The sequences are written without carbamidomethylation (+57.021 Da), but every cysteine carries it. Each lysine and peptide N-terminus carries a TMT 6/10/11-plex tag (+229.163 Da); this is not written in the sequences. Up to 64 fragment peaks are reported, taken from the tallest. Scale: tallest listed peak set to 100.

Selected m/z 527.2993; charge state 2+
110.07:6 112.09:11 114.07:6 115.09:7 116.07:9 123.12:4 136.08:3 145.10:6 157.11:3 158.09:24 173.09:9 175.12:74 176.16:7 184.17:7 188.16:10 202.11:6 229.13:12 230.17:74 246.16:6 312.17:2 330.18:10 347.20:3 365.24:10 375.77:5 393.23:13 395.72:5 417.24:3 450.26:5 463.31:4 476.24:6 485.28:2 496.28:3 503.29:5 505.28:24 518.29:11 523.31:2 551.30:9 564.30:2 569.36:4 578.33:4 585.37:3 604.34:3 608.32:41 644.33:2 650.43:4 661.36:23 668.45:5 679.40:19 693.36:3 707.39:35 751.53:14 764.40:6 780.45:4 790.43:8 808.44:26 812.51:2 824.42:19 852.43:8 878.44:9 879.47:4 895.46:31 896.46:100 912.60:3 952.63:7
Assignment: YGTGVTAR
Conf.: 99%
Monoisotopic mass: 1052.5817 Da
Intensity explained: 57%
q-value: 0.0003
Organism: Nematostella vectensis
Neutral mass: 1052.584 Da
Order not fixed by the main ion series: none
Assignments: 112.09: R-NH3 immonium, 136.08: Y immonium, 145.10: int. TA-CO, 157.11: y1-H2O, 158.09: y1-NH3, 173.09: int. TA, 175.12: y1, 229.13: y2-NH3, 230.17: tag ion, 246.16: y2, 330.18: y3-NH3, 347.20: y3, 365.24: a1, 393.23: b1, 450.26: b2, 485.28: y5-H2O, 503.29: y5, 518.29: prec-H2O^2, 523.31: a3, 551.30: b3, 604.34: y6, 608.32: b4, 644.33: y7-NH3, 661.36: y7, 679.40: a5, 707.39: b5, 790.43: b6-H2O, 808.44: b6, 879.47: b7

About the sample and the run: Source organism: Nematostella vectensis. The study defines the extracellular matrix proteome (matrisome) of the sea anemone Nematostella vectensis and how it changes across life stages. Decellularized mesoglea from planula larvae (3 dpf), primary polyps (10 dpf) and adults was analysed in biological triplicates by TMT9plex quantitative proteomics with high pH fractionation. Experimental condition: material: decellularized mesoglea (extracellular matrix). Peptides were produced with trypsin as the protease. Analysis was carried out on Q Exactive.